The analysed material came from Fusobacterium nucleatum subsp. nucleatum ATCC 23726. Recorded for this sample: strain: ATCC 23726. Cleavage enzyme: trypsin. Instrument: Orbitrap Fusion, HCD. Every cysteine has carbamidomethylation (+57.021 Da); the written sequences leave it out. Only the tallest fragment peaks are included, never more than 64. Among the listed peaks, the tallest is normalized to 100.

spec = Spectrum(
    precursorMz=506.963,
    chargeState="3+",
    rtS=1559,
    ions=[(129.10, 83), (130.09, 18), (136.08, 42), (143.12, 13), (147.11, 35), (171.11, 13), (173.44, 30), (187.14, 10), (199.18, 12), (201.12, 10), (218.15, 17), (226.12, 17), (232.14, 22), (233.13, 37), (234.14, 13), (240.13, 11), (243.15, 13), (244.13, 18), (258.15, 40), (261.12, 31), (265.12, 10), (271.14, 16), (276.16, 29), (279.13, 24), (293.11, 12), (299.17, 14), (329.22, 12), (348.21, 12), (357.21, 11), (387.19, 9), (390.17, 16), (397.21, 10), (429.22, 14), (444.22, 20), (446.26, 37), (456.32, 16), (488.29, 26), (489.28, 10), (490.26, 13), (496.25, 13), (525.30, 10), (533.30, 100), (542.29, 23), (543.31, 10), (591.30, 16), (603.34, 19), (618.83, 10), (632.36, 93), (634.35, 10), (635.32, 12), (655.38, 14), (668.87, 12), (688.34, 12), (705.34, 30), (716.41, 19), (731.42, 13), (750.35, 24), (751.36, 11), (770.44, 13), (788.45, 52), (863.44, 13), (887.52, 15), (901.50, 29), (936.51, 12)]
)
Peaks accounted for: y1-H2O (129.10), y1-NH3 (130.09), y1 (147.11), internal SGV-H2O (226.12), internal SGV (244.13), y2-H2O (258.15), y2 (276.16), b7-H2O 2+ (357.21), internal SGIE (387.19), y4 (446.26), b4 (456.32), y5 (533.30), y6 (632.36), b7 (731.42), b8-H2O (770.44), b8 (788.45), b9 (887.52)
Leading candidate: KITISTSGVVSGIEK
Conf.: 99%
Other candidates: -
Molecular formula: C66H119N17O23
Species: Fusobacterium nucleatum